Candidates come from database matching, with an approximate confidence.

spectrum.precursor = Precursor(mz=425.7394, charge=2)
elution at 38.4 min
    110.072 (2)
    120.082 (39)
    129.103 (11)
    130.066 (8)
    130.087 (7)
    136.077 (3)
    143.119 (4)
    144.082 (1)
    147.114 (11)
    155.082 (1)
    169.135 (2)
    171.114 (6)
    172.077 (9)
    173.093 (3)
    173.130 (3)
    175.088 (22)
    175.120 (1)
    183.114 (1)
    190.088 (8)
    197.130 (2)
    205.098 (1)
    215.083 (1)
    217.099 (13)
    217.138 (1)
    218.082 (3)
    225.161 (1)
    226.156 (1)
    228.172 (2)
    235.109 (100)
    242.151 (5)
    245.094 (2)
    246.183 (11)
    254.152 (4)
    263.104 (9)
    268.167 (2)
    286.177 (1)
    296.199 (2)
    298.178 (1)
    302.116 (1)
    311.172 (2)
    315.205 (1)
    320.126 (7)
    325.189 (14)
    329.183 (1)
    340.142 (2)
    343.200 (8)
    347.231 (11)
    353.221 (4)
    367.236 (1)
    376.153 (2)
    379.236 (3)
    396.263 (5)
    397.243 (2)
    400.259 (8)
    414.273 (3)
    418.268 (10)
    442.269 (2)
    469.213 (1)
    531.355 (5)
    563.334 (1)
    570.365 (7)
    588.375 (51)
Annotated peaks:
- immonium F, 120.082
- y1-H2O, 129.103
- y1-NH3, 130.087
- int. GL-CO, 143.119
- y1, 147.114
- int. AT-H2O, 155.082
- int. GL, 171.114
- int. AT, 173.093
- int. FG, 205.098
- y2-H2O, 228.172
- a2, 235.109
- int. GLA, 242.151
- b2-H2O, 245.094
- y2, 246.183
- b2, 263.104
- y6-NH3++, 286.177
- b3-H2O, 302.116
- b3, 320.126
- int. GLAT, 343.200
- y3, 347.231
- y4-H2O, 400.259
- y4, 418.268
- y5, 531.355
- y6-H2O, 570.365
- y6, 588.375
Hits:
  DFGLATVK, 99%
Modifications: none
Formula: C39H63N9O12
Explained intensity: 70%
Bonds covered: 6 of 7
Precursor neutral mass: 849.464 Da

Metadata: Organism of origin: Homo sapiens. Acquired with HCD fragmentation.